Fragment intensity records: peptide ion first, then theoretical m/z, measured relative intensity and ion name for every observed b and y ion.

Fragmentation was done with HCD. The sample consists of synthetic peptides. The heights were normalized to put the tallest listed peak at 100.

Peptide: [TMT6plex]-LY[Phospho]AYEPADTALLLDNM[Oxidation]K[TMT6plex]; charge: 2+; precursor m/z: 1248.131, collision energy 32
343.254  25 b1+, 376.276  22 y1+, 523.311  6 y2+,
586.284  21 b2+, 637.354  34 y3+, 657.321  25 b3+,
752.381  15 y4+, 820.384  33 b4+, 865.465  13 y5+,
949.427  100 b5+, 978.549  10 y6+, 1046.480  3 b6+,
1091.633  5 y7+, 1117.517  6 b7+, 1162.670  4 y8+,
1232.544  30 b8+, 1263.718  13 y9+, 1333.591  1 b9+,
1378.745  3 y10+, 1404.629  3 b10+, 1449.782  1 y11+,
1517.713  9 b11+, 1546.835  23 y12+, 1630.797  7 b12+,
1675.877  4 y13+, 1743.881  4 b13+, 1838.941  2 y14+,
1858.908  7 b14+, 1909.978  1 y15+, 1972.951  1 b15+

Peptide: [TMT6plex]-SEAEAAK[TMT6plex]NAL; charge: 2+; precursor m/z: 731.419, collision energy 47
132.102  2 y1+, 203.139  2 y2+, 317.202  60 b1+,
446.245  85 b2+, 517.282  47 b3+, 573.322  8 y9++,
630.353  7 b8++, 646.325  100 b4+, 674.440  14 y4+,
717.362  62 b5+, 745.477  7 y5+, 788.399  29 b6+,
816.514  8 y6+, 945.557  3 y7+, 1016.594  3 y8+,
1145.636  2 y9+

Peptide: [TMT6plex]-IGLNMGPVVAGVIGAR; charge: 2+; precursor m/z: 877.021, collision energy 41
175.119  63 y1+, 303.178  20 y3+, 343.254  100 b1+,
400.276  76 b2+, 416.262  7 y4+, 513.360  33 b3+,
515.330  10 y5+, 572.352  14 y6+, 627.403  65 b4+,
643.389  15 y7+, 742.457  12 y8+, 758.443  23 b5+,
815.465  65 b6+, 938.578  15 y10+, 995.600  37 y11+,
1011.586  28 b8+, 1110.654  11 b9+, 1126.640  20 y12+,
1181.691  10 b10+, 1238.713  15 b11+, 1240.683  20 y13+,
1353.767  11 y14+, 1410.789  34 y15+, 1578.924  11 b15+

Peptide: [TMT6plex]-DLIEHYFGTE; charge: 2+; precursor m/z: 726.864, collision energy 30
148.060  2 y1+, 249.108  6 y2+, 345.197  3 b1+,
419.237  100 b5++, 453.198  7 y4+, 458.281  3 b2+,
500.769  61 b6++, 571.365  8 b3+, 574.303  27 b7++,
602.814  23 b8++, 616.261  4 y5+, 653.337  9 b9++,
700.408  28 b4+, 753.320  3 y6+, 837.467  19 b5+,
1000.530  7 b6+

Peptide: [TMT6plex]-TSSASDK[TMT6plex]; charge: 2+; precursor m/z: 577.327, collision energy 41
331.218  32 b1+, 376.276  100 y1+, 418.250  15 b2+,
491.303  16 y2+, 505.282  23 b3+, 576.319  20 b4+,
578.335  24 y3+, 649.372  13 y4+, 663.351  13 b5+,
736.404  18 y5+, 778.378  63 b6+, 823.436  32 y6+

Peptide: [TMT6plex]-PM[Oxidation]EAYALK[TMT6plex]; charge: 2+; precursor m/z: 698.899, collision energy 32
376.276  100 y1+, 489.360  50 y2+, 560.397  50 y3+,
603.301  25 b3+, 674.338  25 b4+, 723.460  50 y4+,
794.497  50 y5+

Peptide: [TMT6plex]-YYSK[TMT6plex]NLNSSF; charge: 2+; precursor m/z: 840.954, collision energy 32
166.086  3 y1+, 253.118  3 y2+, 393.234  38 b1+,
454.193  1 y4+, 556.297  20 b2+, 557.818  47 b5++,
614.361  44 b6++, 643.329  10 b3+, 671.382  100 b7++,
714.898  61 b8++, 758.414  48 b9++, 1000.587  3 b4+,
1038.578  7 y7+, 1114.630  7 b5+, 1125.610  15 y8+,
1227.714  3 b6+, 1288.673  21 y9+, 1341.757  4 b7+

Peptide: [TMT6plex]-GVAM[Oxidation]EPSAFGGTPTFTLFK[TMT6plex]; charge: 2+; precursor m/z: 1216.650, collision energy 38
287.192  44 b1+, 376.276  100 y1+, 386.260  78 b2+,
457.297  84 b3+, 523.344  80 y2+, 604.333  23 b4+,
636.428  43 y3+, 733.375  32 b5+, 737.476  40 y4+,
830.428  2 b6+, 850.466  1 y14++, 884.544  19 y5+,
917.460  7 b7+, 985.592  3 y6+, 988.497  11 b8+,
1082.645  63 y7+, 1135.566  6 b9+, 1183.692  6 y8+,
1192.587  2 b10+, 1240.714  9 y9+, 1249.608  3 b11+,
1297.735  19 y10+, 1350.656  4 b12+, 1444.804  8 y11+,
1515.841  4 y12+, 1602.873  1 y13+, 1699.926  12 y14+

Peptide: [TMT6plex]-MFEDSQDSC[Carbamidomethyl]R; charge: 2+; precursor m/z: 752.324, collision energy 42
175.119  56 y1+, 335.150  12 y2+, 361.211  47 b1+,
422.182  100 y3+, 508.279  25 b2+, 537.209  9 y4+,
637.322  25 b3+, 665.267  3 y5+, 839.381  11 b5+,
867.326  10 y7+, 967.439  3 b6+, 996.369  5 y8+,
1082.466  10 b7+, 1143.437  7 y9+, 1169.498  1 b8+

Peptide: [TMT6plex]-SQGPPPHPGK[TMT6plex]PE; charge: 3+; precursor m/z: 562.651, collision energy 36
245.113  19 y2+, 317.202  2 b1+, 378.726  50 y5++,
445.261  4 b2+, 447.256  1 y6++, 465.753  29 b7++,
495.782  1 y7++, 502.282  81 b3+, 542.790  2 b9++,
544.309  5 y8++, 592.835  3 y9++, 599.335  14 b4+,
602.371  5 y3+, 621.346  2 y10++, 659.393  17 y4+,
696.388  4 b5+, 756.445  100 y5+, 793.441  1 b6+,
893.504  3 y6+, 930.500  16 b7+, 990.557  5 y7+,
1087.610  1 y8+

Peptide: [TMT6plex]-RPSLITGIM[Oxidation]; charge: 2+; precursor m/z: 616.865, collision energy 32
166.053  69 y1+, 279.137  13 y2+, 336.159  6 y3+,
342.224  5 b4++, 386.271  18 b1+, 398.766  14 b5++,
437.206  12 y4+, 449.290  18 b6++, 477.800  100 b7++,
534.342  83 b8++, 550.291  1 y5+, 570.356  5 b3+,
683.440  11 b4+, 796.524  27 b5+, 847.459  3 y8+,
897.572  18 b6+, 954.593  74 b7+, 1067.677  27 b8+